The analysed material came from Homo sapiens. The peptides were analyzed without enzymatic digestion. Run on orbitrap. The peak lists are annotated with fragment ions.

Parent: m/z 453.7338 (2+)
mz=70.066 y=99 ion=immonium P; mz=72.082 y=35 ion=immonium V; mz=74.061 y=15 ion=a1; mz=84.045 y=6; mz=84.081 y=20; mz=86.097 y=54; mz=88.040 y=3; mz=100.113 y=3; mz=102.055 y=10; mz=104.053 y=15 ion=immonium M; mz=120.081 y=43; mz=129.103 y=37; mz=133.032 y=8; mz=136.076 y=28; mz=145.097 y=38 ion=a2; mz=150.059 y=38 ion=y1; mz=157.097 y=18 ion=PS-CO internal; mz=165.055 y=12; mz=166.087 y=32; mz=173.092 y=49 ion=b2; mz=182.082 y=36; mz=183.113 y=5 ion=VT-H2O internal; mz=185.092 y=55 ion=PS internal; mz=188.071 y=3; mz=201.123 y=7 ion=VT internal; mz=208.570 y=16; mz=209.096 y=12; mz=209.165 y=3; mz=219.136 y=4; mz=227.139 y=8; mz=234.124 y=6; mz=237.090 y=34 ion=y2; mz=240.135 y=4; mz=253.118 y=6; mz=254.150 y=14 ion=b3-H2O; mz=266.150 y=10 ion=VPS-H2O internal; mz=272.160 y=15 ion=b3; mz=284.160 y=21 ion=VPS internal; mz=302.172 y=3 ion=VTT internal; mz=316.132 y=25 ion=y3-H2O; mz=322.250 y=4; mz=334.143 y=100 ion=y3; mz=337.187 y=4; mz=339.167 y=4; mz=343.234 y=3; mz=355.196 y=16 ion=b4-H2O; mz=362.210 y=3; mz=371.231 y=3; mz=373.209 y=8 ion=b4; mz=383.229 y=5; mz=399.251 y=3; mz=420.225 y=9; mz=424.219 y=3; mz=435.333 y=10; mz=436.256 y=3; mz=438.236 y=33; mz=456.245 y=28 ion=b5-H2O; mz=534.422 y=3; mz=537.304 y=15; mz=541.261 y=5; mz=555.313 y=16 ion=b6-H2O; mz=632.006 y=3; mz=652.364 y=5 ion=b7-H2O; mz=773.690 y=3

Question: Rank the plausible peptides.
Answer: TAVTTVPSM
Estimated probability: 99%

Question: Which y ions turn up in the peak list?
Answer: y1, y2 and y3.

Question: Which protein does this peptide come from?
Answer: Transmembrane protein 263 (TMEM263, Q8WUH6), residues 70 to 78.

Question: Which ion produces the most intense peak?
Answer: The signal at m/z 334.143 is annotated y3: the last 3 residues (PSM), charge 1+.

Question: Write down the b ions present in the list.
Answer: b2, b3 and b4.